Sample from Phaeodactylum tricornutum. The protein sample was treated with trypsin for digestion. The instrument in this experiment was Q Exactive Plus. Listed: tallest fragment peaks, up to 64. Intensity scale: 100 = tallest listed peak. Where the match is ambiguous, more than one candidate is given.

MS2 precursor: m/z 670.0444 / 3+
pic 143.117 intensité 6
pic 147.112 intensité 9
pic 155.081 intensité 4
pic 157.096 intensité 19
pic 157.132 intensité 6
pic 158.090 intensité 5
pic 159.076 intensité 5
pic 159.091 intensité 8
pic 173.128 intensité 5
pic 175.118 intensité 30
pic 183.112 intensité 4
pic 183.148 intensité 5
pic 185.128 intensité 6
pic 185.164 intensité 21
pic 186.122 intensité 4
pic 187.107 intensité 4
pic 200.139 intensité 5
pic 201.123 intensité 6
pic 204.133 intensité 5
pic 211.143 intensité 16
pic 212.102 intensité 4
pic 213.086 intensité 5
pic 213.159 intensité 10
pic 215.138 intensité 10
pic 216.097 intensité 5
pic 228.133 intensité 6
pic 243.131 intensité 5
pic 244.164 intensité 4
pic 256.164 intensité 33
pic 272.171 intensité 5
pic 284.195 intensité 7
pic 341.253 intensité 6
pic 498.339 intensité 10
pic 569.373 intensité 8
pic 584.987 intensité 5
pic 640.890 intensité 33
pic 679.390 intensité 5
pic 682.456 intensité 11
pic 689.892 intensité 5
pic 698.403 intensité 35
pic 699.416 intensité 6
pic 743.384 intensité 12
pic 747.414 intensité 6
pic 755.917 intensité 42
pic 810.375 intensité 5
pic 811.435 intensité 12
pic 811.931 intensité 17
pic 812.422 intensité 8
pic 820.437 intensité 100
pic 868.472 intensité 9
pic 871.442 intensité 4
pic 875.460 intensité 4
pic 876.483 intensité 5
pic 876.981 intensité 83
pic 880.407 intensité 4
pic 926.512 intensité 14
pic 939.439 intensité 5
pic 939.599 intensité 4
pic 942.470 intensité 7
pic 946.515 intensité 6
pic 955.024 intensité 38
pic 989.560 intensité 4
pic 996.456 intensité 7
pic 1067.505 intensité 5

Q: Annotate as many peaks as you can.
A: 175.12 y_1 +R; 498.34 y_4 +PLL; 569.37 y_5 +A; 682.46 y_6 +I; 939.60 y_8 +KE; 640.89 y_11(2+) +ANR; 698.40 y_12(2+) +D; 755.92 y_13(2+) +D; 820.44 y_14(2+) +E; 876.98 y_15(2+) +I; 584.99 y_15(3+); 926.51 y_16(2+) +V; 955.02 y_17(2+) +G; 157.10 b_2 +VG; 256.16 b_3 +V; 158.09 y_1-17; 689.89 y_12-17(2+); 811.44 y_14-18(2+); 811.93 y_14-17(2+); 868.47 y_15-17(2+); 946.52 y_17-17(2+); 157.13 internal-IA-28; 183.15 internal-PL-28; 185.13 internal-IA; 185.16 internal-VI-28; 211.14 internal-PL; 213.16 internal-VI; 215.14 internal-IE-28; 243.13 internal-IE

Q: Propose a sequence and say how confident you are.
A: VGVIEDDANRKEIAPLLR
Posterior probability: 0.99